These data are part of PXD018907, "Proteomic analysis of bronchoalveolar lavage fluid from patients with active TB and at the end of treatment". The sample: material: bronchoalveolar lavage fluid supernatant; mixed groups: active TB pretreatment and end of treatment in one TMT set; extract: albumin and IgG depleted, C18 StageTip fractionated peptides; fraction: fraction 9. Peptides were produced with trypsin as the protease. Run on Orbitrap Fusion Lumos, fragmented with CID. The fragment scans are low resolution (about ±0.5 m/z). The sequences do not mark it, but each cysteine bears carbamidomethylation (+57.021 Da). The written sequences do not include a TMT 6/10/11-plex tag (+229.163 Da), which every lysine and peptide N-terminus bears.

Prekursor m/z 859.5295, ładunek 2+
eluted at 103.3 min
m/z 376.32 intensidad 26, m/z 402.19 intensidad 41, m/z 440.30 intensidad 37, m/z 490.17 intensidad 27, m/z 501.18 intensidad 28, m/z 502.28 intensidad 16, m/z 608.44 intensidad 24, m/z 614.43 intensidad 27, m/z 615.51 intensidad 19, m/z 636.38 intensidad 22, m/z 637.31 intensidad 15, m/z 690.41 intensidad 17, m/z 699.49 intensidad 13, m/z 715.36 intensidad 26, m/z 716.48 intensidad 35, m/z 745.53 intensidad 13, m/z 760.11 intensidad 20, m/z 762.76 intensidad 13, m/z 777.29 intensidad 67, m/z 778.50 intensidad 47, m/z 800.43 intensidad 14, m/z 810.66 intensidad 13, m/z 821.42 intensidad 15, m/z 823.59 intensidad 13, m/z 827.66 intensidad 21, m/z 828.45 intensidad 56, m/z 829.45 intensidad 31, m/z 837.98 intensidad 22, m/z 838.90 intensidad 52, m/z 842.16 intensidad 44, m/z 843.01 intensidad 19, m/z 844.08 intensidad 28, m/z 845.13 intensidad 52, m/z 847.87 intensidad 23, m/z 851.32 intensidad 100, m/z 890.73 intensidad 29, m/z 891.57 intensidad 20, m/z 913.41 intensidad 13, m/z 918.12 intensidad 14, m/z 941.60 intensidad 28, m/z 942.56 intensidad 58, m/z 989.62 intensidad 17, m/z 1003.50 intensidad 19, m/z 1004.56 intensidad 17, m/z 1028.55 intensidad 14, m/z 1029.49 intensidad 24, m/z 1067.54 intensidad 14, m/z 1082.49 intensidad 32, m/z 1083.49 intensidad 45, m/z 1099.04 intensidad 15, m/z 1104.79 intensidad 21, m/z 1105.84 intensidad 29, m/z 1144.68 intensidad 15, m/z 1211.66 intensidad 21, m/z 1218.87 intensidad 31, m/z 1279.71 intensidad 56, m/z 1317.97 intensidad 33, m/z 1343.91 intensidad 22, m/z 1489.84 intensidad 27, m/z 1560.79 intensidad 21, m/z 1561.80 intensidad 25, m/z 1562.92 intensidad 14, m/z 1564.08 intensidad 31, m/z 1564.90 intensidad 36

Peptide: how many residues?
Length: 12 residues.

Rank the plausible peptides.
{"GDVLTLLSSINK": "99%"}

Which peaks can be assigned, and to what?
376.32: y1
402.19: b2
490.17: y2
501.18: b3
614.43: b4
690.41: y4
715.36: b5
716.48: y11^2
777.29: y5
828.45: b6
829.45: b6 13C
851.32: prec-NH3^2
890.73: y6
891.57: y6 13C
941.60: b7
1003.50: y7
1028.55: b8
1104.79: y8